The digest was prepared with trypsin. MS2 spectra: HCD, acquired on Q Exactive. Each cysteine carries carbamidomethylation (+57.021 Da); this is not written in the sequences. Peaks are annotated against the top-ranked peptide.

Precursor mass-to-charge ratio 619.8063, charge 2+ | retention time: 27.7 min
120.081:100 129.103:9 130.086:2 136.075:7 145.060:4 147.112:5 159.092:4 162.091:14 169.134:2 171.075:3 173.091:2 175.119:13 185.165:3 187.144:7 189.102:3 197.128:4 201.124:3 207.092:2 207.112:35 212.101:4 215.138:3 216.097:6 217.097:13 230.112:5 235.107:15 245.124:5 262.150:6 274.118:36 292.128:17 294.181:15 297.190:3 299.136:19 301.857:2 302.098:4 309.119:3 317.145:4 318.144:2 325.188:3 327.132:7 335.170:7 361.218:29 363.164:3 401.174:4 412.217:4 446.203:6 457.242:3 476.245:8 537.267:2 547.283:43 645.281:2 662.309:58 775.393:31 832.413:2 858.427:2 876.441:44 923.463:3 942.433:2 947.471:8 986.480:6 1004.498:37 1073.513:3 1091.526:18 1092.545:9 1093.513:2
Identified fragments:
175.119: y1
262.150: y2
361.218: y3
476.245: y4
547.283: y5
662.309: y6
775.393: y7
876.441: y8
947.471: y9
1004.498: y10
1091.526: y11
235.107: b2
292.128: b3
363.164: b4
245.124: y2-NH3
645.281: y6-NH3
858.427: y8-H2O
986.480: y10-H2O
1073.513: y11-H2O
537.267: y11-H2O^2+
217.097: b2-H2O
274.118: b3-H2O
446.203: b5-H2O
207.112: a2
335.170: a4
145.060: internal-SG
173.091: internal-AT
187.144: internal-TI-CO
197.128: internal-TI-H2O
212.101: internal-GAT-H2O
215.138: internal-TI
216.097: internal-SGA
230.112: internal-GAT
302.098: internal-DAD
317.145: internal-SGAT
120.081: immonium F
Best hit: FSGATIDADVSR, 0.99
Chemical formula: C52H83N15O20 | Calculated monoisotopic mass: 1237.5939 Da | Explained intensity: 81% | Bonds covered: 11 of 11 | Order not shown by the fragments: none